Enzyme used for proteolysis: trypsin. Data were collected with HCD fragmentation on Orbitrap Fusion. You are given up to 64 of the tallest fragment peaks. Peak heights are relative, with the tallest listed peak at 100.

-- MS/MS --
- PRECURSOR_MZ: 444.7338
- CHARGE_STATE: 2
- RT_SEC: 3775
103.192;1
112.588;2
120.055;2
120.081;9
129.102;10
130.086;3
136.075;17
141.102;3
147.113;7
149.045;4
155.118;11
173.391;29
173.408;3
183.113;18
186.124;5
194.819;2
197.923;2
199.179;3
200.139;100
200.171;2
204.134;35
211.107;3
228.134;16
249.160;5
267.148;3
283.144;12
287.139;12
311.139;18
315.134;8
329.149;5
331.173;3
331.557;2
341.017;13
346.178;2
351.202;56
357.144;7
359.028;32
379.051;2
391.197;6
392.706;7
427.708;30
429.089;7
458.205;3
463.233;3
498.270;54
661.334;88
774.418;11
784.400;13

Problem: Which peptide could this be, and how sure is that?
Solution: NLYFFGK, 99%

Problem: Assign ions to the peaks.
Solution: 120.081 F immonium, 129.102 y1-H2O+, 130.086 y1-NH3+, 136.075 Y immonium, 147.113 y1+, 186.124 y2-H2O+, 200.139 a2+, 204.134 y2+, 211.107 b2-NH3+, 228.134 b2+, 283.144 YF-CO internal, 311.139 YF internal, 331.173 y5++, 351.202 y3+, 391.197 b3+, 458.205 YFF internal, 498.270 y4+, 661.334 y5+, 774.418 y6+

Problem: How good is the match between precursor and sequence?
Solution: From the calculated m/z, 444.7343, an error of -1.2 ppm follows.